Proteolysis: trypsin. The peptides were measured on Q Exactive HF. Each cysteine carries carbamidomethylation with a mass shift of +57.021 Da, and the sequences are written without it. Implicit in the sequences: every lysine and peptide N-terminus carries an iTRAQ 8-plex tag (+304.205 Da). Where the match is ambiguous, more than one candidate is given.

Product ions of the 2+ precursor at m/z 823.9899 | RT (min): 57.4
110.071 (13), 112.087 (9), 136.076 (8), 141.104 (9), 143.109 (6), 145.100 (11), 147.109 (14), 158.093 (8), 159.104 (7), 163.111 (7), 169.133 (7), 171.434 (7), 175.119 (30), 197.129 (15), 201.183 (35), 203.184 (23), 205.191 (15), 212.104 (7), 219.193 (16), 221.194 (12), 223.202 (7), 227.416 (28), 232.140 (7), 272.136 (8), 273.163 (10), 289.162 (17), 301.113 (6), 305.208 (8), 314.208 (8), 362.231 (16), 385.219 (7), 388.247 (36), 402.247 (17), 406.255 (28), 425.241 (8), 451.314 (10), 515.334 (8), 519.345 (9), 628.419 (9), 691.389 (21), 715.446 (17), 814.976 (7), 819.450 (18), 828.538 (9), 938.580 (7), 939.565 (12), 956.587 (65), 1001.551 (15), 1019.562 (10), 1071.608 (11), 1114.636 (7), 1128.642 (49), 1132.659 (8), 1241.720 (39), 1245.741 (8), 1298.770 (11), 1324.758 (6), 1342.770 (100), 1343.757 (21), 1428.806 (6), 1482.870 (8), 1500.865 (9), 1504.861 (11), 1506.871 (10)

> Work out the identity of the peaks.
immonium R-NH3 (112.087), y1-NH3 (158.093), y1 (175.119), y2 (232.140), y3-NH3 (272.136), y3 (289.162), internal GDQ (301.113), internal LSL (314.208), y4-NH3 (385.219), y4 (402.247), b1 (406.255), y5 (515.334), b2 (519.345), y6 (628.419), b4 (691.389), y7 (715.446), precursor-H2O²⁺ (814.976), b5 (819.450), y8 (828.538), y9-H2O (938.580), y9-NH3 (939.565), y9 (956.587), b7-H2O (1001.551), b7 (1019.562), y10 (1071.608), b8-H2O (1114.636), y11 (1128.642), b8 (1132.659), y12 (1241.720), b9 (1245.741)

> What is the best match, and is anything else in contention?
TLGDQLSLLLGGR [high]

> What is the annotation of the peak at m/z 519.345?
m/z 519.345 is due to b2, that is, the first 2 residues (TL), charge 1+.